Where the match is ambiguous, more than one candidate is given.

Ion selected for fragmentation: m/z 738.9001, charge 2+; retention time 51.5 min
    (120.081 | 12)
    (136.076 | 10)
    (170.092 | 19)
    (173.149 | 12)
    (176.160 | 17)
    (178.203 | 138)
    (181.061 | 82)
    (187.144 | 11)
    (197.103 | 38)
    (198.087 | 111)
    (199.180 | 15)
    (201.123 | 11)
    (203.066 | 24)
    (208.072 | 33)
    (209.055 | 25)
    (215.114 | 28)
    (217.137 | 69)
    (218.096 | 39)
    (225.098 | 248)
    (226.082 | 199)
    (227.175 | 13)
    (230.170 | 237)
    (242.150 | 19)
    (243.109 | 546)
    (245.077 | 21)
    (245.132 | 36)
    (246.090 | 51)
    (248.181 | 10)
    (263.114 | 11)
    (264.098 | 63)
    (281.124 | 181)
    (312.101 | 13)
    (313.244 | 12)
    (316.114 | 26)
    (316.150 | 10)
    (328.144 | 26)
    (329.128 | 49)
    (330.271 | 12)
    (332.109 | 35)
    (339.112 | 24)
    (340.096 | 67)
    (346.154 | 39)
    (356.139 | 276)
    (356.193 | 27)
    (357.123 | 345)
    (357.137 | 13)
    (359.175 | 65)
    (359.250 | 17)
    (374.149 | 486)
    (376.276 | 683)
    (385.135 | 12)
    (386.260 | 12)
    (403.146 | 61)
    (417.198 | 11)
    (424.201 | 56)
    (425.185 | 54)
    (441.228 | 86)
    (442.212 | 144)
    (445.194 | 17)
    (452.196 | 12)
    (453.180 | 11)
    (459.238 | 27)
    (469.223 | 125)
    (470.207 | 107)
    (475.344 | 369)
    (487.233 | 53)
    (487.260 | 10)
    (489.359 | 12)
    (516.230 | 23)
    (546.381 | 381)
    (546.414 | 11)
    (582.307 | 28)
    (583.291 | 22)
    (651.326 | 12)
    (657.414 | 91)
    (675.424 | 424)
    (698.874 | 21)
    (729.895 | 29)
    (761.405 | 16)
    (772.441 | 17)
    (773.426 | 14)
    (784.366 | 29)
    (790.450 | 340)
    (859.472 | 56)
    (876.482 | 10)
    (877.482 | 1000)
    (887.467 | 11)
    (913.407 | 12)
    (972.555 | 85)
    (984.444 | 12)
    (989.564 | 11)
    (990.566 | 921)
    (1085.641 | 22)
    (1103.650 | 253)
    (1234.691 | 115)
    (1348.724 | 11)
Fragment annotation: 376.276 is y1 +K[TMT6plex], 475.344 is y2 +V, 546.381 is y3 +A, 675.424 is y4 +E, 790.450 is y5 +D, 877.482 is y6 +S, 990.566 is y7 +L, 1103.650 is y8 +I, 1234.691 is y9 +M, 1348.724 is y10 +N, 243.109 is b2 +QN, 374.149 is b3 +M, 487.233 is b4 +I, 359.250 is y1-NH3, 657.414 is y4-H2O, 772.441 is y5-H2O, 773.426 is y5-NH3, 859.472 is y6-H2O, 972.555 is y7-H2O, 1085.641 is y8-H2O, 225.098 is b2-H2O, 226.082 is b2-NH3, 356.139 is b3-H2O, 357.123 is b3-NH3, 469.223 is b4-H2O, 470.207 is b4-NH3, 582.307 is b5-H2O, 583.291 is b5-NH3, 784.366 is b7-H2O, 913.407 is b8-H2O, 984.444 is b9-H2O, 215.114 is a2, 346.154 is a3, 459.238 is a4, 729.895 is precursor-H2O 2+, 199.180 is int. IL-CO, 201.123 is int. LS, 203.066 is int. SD, 217.137 is int. MI-CO, 218.096 is int. NM-CO, 227.175 is int. IL, 245.077 is int. DE, 245.132 is int. MI, 246.090 is int. NM, 316.114 is int. DEA, 316.150 is int. LSD, 332.109 is int. SDE, 359.175 is int. NMI, 403.146 is int. SDEA, 445.194 is int. LSDE, 230.170 is cleaved tag
Suggested sequence: QNMILSDEAVK[TMT6plex]
How sure: almost certain, 99%
Modified residues: a TMT 6/10/11-plex tag on K11 | Formula: C60[13C]4H110N15[15N]O21S | Calculated mass: 1475.7857 Da | Precursor error: -0.0 ppm | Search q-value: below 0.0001 | Protein match: Transport and Golgi organization protein 1 homolog (Mia3, Q8BI84) | Position in protein: 1281-1291 | Precursor neutral mass: 1475.786 Da | Residues whose order the peaks leave open: none

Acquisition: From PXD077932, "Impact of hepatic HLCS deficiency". Material from Mus musculus was analysed. The sample: run type: fraction series; material: liver; genotype: Hlcs floxed; time: 24 h fasted; tmt mix: eGFP-injected control and iCre-injected Hlcs liver knockout; fraction: 24. Proteins were proteolysed with trypsin. Mass spectrometer Orbitrap Fusion Lumos, fragmentation HCD.